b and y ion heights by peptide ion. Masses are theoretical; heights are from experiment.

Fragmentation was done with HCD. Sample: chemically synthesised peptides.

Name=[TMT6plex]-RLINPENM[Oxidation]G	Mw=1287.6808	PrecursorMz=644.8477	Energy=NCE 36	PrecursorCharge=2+
(223.075,130) (y2)
(337.118,70) (y3)
(363.745,360) (b4^2)
(386.271,140) (b1)
(412.271,240) (b5^2)
(476.793,839) (b6^2)
(499.355,90) (b2)
(533.814,999) (b7^2)
(563.213,130) (y5)
(607.332,80) (b8^2)
(612.439,170) (b3)
(726.482,739) (b4)
(823.535,50) (b5)
(952.578,440) (b6)
(1066.621,370) (b7)

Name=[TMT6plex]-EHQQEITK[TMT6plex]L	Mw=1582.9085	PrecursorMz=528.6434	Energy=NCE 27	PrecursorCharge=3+
(248.639,10) (b2^2)
(312.669,140) (b3^2)
(352.249,10) (y4^2)
(359.213,20) (b1)
(376.698,370) (b4^2)
(441.219,999) (b5^2)
(480.800,30) (y6^2)
(489.360,190) (y2)
(496.272,270) (b2)
(497.761,320) (b6^2)
(544.829,50) (y7^2)
(548.285,70) (b7^2)
(590.407,539) (y3)
(624.330,110) (b3)
(703.492,220) (y4)
(752.389,10) (b4)
(832.534,140) (y5)
(881.431,20) (b5)
(960.593,40) (y6)

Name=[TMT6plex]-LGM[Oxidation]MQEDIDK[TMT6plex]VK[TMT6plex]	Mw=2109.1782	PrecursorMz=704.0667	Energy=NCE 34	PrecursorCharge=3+
(343.254,180) (b1)
(376.276,260) (y1)
(400.276,50) (b2)
(416.805,999) (y3^2)
(474.318,90) (y4^2)
(475.344,100) (y2)
(530.860,659) (y5^2)
(547.311,40) (b3)
(588.374,140) (y6^2)
(652.895,50) (y7^2)
(716.924,50) (y8^2)
(782.444,70) (y9^2)
(818.428,30) (b10^2)
(832.602,40) (y3)
(867.962,30) (b11^2)
(884.473,60) (y11^2)
(1050.480,60) (b7)
(1060.713,20) (y5)
(1278.591,50) (b9)

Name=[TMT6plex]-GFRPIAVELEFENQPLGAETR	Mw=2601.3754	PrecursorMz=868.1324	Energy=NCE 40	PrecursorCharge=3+
(175.119,360) (y1)
(276.167,579) (y2)
(287.192,50) (b1)
(295.684,60) (b3^2)
(344.211,20) (b4^2)
(372.206,20) (y7^2)
(400.753,60) (b5^2)
(405.209,50) (y3)
(434.260,50) (b2)
(436.271,130) (b6^2)
(476.246,80) (y4)
(485.805,160) (b7^2)
(533.268,400) (y5)
(550.327,909) (b8^2)
(590.361,100) (b3)
(606.869,360) (b9^2)
(646.352,240) (y6)
(671.390,909) (b10^2)
(687.414,10) (b4)
(743.405,999) (y7)
(744.924,210) (b11^2)
(800.498,50) (b5)
(809.446,250) (b12^2)
(866.467,170) (b13^2)
(871.463,150) (y8)
(930.496,40) (b14^2)
(970.604,70) (b7)
(985.506,290) (y9)
(1099.646,310) (b8)
(1114.549,190) (y10)
(1212.730,80) (b9)
(1214.639,30) (b20^2)
(1261.617,180) (y11)
(1341.773,210) (b10)
(1390.660,50) (y12)
(1503.744,50) (y13)
(1617.884,30) (b12)
(1632.786,20) (y14)
(1731.927,30) (b13)

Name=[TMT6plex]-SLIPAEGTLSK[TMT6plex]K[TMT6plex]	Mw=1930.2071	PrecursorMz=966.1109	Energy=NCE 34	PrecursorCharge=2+
(317.202,200) (b1)
(376.276,90) (y1)
(430.286,789) (b2)
(543.370,999) (b3)
(546.363,40) (y6^2)
(610.884,10) (y7^2)
(640.423,10) (b4)
(694.929,340) (y9^2)
(711.460,30) (b5)
(733.534,50) (y2)
(751.471,50) (y10^2)
(778.477,30) (b11^2)
(808.013,20) (y11^2)
(820.566,80) (y3)
(840.503,60) (b6)
(897.524,10) (b7)
(933.650,30) (y4)
(998.572,20) (b8)
(1034.697,20) (y5)
(1091.719,110) (y6)
(1111.656,10) (b9)
(1220.761,30) (y7)
(1291.799,30) (y8)
(1388.851,490) (y9)
(1501.935,30) (y10)
(1615.019,10) (y11)

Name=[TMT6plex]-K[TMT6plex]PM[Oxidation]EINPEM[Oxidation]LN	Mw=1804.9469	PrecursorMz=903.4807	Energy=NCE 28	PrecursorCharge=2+
(133.061,30) (y1)
(246.145,60) (y2)
(393.180,140) (y3)
(522.223,10) (y4)
(537.325,70) (b5^2)
(587.428,509) (b1)
(594.347,380) (b6^2)
(619.276,490) (y5)
(642.873,80) (b7^2)
(707.394,559) (b8^2)
(733.319,110) (y6)
(780.912,999) (b9^2)
(837.454,839) (b10^2)
(960.559,50) (b4)
(1073.643,130) (b5)
(1187.686,400) (b6)
(1219.533,60) (y10)
(1413.781,50) (b8)
(1560.817,10) (b9)

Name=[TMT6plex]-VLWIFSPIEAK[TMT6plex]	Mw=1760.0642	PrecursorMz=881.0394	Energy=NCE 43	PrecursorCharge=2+
(329.239,999) (b1)
(376.276,340) (y1)
(442.323,959) (b2)
(447.313,360) (y2)
(576.355,200) (y3)
(628.402,509) (b3)
(689.440,40) (y4)
(741.486,190) (b4)
(786.492,260) (y5)
(873.524,100) (y6)
(888.555,70) (b5)
(975.586,40) (b6)
(1020.593,80) (y7)
(1133.677,30) (y8)
(1319.756,10) (y9)

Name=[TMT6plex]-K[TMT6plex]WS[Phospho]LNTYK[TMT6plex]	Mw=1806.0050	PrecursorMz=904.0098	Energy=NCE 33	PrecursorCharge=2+
(376.276,769) (y1)
(539.339,370) (y2)
(587.428,999) (b1)
(640.387,310) (y3)
(754.430,280) (y4)
(773.507,340) (b2)
(867.514,619) (y5)
(1034.512,90) (y6)
(1220.591,70) (y7)

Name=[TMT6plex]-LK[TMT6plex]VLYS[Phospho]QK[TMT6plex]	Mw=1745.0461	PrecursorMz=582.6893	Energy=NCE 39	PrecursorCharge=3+
(343.254,360) (b1)
(350.760,420) (b2^2)
(376.276,999) (y1)
(400.294,789) (b3^2)
(456.836,819) (b4^2)
(504.334,240) (y2)
(538.368,290) (b5^2)
(700.512,70) (b2)
(799.581,70) (b3)
(912.665,80) (b4)

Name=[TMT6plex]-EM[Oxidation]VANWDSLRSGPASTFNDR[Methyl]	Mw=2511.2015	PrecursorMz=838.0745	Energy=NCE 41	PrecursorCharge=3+
(189.135,999) (y1)
(304.162,60) (y2)
(359.213,370) (b1)
(418.204,40) (y3)
(461.225,10) (y8^2)
(506.248,70) (b2)
(565.273,40) (y4)
(605.317,50) (b3)
(611.302,20) (y11^2)
(666.321,70) (y5)
(667.844,70) (y12^2)
(676.354,50) (b4)
(711.360,509) (y13^2)
(753.353,100) (y6)
(768.874,30) (y14^2)
(790.397,60) (b5)
(796.390,50) (b12^2)
(824.390,70) (y7)
(861.913,20) (y15^2)
(880.435,10) (b14^2)
(921.442,120) (y8)
(954.453,40) (y17^2)
(978.464,150) (y9)
(1003.988,20) (y18^2)
(1065.496,190) (y10)
(1091.503,30) (b7)

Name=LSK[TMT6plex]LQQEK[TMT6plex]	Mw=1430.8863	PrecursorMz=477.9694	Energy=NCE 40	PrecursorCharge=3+
(201.123,90) (b2)
(279.694,20) (b3^2)
(376.276,979) (y1)
(505.318,639) (y2)
(558.381,999) (b3)
(633.377,609) (y3)
(659.908,40) (y7^2)
(671.465,100) (b4)
(761.435,130) (y4)

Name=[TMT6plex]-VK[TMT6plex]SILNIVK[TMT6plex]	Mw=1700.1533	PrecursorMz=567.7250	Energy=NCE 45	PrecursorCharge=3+
(329.239,250) (b1)
(343.752,190) (b2^2)
(376.276,839) (y1)
(387.268,789) (b3^2)
(443.810,569) (b4^2)
(475.344,729) (y2)
(500.352,400) (b5^2)
(557.373,999) (b6^2)
(588.428,260) (y3)
(613.915,90) (b7^2)
(663.450,20) (b8^2)
(686.497,130) (b2)
(686.968,60) (y8^2)
(702.471,380) (y4)
(773.529,280) (b3)
(815.555,230) (y5)
(886.613,130) (b4)
(928.639,60) (y6)
(999.697,80) (b5)
(1015.671,60) (y7)
(1113.740,220) (b6)
(1226.824,30) (b7)